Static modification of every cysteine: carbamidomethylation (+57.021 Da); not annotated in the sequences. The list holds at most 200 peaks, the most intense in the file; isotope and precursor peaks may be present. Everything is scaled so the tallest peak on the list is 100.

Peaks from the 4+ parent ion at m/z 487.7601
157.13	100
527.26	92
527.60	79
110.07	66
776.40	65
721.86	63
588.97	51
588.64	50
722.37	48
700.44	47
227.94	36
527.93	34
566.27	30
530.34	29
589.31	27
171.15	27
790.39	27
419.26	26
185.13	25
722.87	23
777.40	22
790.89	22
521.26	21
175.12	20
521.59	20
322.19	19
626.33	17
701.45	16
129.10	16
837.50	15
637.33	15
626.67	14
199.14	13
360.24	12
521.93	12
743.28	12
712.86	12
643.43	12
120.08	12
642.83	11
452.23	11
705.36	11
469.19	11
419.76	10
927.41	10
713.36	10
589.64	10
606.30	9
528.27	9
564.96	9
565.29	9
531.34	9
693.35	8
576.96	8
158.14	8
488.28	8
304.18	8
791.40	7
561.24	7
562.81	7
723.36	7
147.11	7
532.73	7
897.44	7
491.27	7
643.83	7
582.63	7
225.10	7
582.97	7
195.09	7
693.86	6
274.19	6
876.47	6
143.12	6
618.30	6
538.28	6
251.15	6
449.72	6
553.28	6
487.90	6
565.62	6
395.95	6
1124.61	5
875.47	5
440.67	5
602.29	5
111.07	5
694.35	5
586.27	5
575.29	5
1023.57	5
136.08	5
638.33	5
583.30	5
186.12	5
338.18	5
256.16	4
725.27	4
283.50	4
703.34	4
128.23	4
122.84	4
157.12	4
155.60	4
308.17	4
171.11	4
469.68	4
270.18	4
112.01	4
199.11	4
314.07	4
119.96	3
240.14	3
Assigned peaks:
mz,ion
110.07,imm(H)
111.07,imm(H) M+1
143.12,int(GI-CO)
157.13,a2
158.14,a2 M+1
171.11,int(GI)
175.12,y1
185.13,b2
186.12,int(GK)
195.09,int(HG)
251.15,int(LH)
256.16,b3
308.17,int(LHG)
322.19,int(ALH)
360.24,y3
419.26,y8++
419.76,y8++ M+1
527.26,y15+++
527.60,y15+++ M+1
527.93,y15+++ M+2
528.27,y15+++ M+3
530.34,y5
531.34,y5 M+1
562.81,y11++
564.96,y16+++
565.29,y16+++ M+1
588.64,y17+++
588.97,y17+++ M+1
589.31,y17+++ M+2
589.64,y17+++ M+3
626.33,y18+++
626.67,y18+++ M+1
642.83,y12++
643.43,y6
693.35,y13++
693.86,y13++ M+1
700.44,y7
701.45,y7 M+1
712.86,y14-H2O++
713.36,y14-H2O++ M+1
721.86,y14++
722.37,y14++ M+1
722.87,y14++ M+2
723.36,y14++ M+3
790.39,y15++
790.89,y15++ M+1
791.40,y15++ M+2
837.50,y8
1023.57,y10
1124.61,y11
Hits:
- ALALHGTCTGEHGIGIGKR (0.99)
Modified residues: only the fixed ones
Calculated monoisotopic mass: 1947.0109 Da
Precursor error: +0.2 ppm
Share of listed intensity explained: 65%
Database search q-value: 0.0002
Neutral mass: 1947.011 Da
Stretches of unproven order: G10-E11, G15-I16, G17-K18
Apparently also in the isolation window: HSINNPYSQFQK/3 at m/z 488.24, with y1 147.11, b2 225.10, b4 452.23, b5 566.27, y5 637.33, y7 897.44

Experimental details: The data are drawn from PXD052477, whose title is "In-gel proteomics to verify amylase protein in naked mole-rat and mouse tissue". The study covers Mus musculus and Heterocephalus glaber. Sample conditions: extract: in-gel tryptic digest. For digestion, trypsin was used. Data were collected with HCD fragmentation on Orbitrap Exploris 480.